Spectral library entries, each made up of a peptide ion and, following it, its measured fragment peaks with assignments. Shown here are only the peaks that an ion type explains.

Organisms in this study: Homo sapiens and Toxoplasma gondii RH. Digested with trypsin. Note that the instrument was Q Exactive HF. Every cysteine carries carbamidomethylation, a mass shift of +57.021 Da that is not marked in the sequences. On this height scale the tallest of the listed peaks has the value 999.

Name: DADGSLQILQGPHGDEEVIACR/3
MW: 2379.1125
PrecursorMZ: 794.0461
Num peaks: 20
593.2695 142 y10(2+)
641.8004 64 y11(2+)
670.3080 404 y12(2+)
725.8269 555 y13-NH3(2+)
734.3397 103 y13(2+)
747.3748 97 y6
782.3665 79 b8-H2O
790.8797 669 y14(2+)
838.9066 85 y15-NH3(2+)
847.4202 611 y15(2+)
876.4383 641 y7
902.9398 518 y16-NH3(2+)
911.4512 263 y16(2+)
967.9918 95 y17(2+)
1048.4742 819 y9
1177.5803 213 b12-H2O
1185.5425 184 y10
1282.5961 504 y11
1339.6091 999 y12
1467.6483 237 y13
Assignment confidence: 99%

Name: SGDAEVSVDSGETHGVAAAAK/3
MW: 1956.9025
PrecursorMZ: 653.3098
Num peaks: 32
129.1026 50 y1-H2O
147.1132 44 y1
159.1131 46 int(VS-CO)
187.1080 47 int(VS)
201.0878 43 int(AE)
218.1503 51 y2
260.0883 267 b3
289.1876 44 y3
302.1340 51 int(SVD)
316.1145 46 int(DAE)
331.1255 77 b4
360.2238 40 y4
413.2343 49 y9(2+)
431.2630 119 y5
442.1564 88 b5-H2O
460.1668 140 b5
506.2649 72 y11(2+)
549.7813 252 y12(2+)
587.3528 298 y7
598.2892 59 y13-H2O(2+)
607.2972 423 y13(2+)
656.8291 275 y14(2+)
691.3393 108 y15-H2O(2+)
700.3459 567 y15(2+)
724.4136 287 y8
749.8828 273 y16(2+)
825.4593 337 y9
1011.5224 564 y11
1098.5521 530 y12
1213.5853 999 y13
1312.6503 217 y14
1399.6818 278 y15
Assignment confidence: 99%

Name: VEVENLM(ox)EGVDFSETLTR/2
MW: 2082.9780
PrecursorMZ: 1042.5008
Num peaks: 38
201.1239 25 a2
229.1188 79 b2
244.0937 11 int(EN)
276.1670 13 y2
328.1873 27 b3
339.1656 13 int(ENL-H2O)
343.1620 31 int(VEN)
357.1747 17 int(ENL)
358.1594 11 int(EVE)
389.2511 18 y3
439.2192 11 b4-H2O
457.2292 18 b4
472.2059 15 int(EVEN)
490.3000 64 y4
504.2151 13 int(ENLM(ox))
554.2466 41 b5-NH3
571.2756 23 b5
619.3408 39 y5
667.3260 31 b6-NH3
684.3563 49 b6
706.3745 146 y6
767.3906 13 b7-CH4SO
853.4431 412 y7
896.4382 15 b8-CH4SO
950.4571 38 y8-H2O
968.4702 573 y8
999.4496 19 b9-H2O
1067.5374 195 y9
1106.5402 46 y10-H2O
1124.5605 999 y10
1235.5941 193 y11-H2O
1253.6039 779 y11
1336.6414 800 y12-CH4SO
1400.6387 500 y12
1449.7262 313 y13-CH4SO
1513.7308 147 y13
1563.7648 311 y14-CH4SO
1627.7659 148 y14
Assignment confidence: 99%

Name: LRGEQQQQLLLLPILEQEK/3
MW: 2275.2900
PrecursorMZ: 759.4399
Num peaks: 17
386.2016 44 y3-H2O
412.2025 25 b7-NH3(2+)
476.2393 24 b8-NH3(2+)
484.7502 148 b8(2+)
532.7816 37 b9-NH3(2+)
533.2623 46 y4
541.2911 162 b9(2+)
584.3237 33 b5
646.3442 162 y5
710.3768 40 int(PILEQE)
712.3796 119 b6
840.4342 123 b7
856.4777 999 y7
969.5774 134 y8
1081.5933 519 b9
1194.6689 232 b10
1307.7552 218 b11
Assignment confidence: 99%